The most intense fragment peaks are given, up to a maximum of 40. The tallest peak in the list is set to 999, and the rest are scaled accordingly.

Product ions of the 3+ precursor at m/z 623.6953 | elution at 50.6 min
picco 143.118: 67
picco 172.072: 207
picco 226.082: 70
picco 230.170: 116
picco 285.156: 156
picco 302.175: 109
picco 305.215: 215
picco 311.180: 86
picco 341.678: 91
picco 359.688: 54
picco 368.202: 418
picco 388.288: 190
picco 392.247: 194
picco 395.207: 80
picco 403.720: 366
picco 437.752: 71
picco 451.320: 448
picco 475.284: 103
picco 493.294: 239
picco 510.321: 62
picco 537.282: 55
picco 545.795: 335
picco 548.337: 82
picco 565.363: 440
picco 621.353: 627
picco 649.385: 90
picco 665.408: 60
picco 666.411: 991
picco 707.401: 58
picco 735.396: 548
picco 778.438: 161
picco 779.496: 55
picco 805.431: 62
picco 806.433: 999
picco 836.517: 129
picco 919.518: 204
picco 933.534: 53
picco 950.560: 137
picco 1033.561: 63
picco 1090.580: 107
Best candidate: [+304.2071]-STQNAINGITNK[+304.2071]
Assignment confidence: fair
Other possibilities: [+304.2071]-STQNAINGLTNK[+304.2071] - speculative
The sequence fits with Ile and with Leu.
Precursor neutral mass: 1868.064 Da
Assigned peaks for the leading candidate:
806.43: b5
666.41: y3
621.35: b3
735.40: b4
451.32: y1
565.36: y2
493.29: b2
305.22: intact tag
172.07: internal NG
919.52: b6
392.25: b1
778.44: a5
285.16: internal ING
950.56: y6
836.52: y5
1090.58: b8
475.28: b2-H2O
649.39: y3-NH3
548.34: y2-NH3
1033.56: b7
707.40: a4
779.50: y4
933.53: y6-NH3

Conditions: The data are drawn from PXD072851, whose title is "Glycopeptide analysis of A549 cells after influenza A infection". Conditions of this sample: organism: Homo sapiens; influenza A virus; strain: A549; material: cells; fraction: F14. The peptides result from digestion with trypsin. Fragmentation: HCD.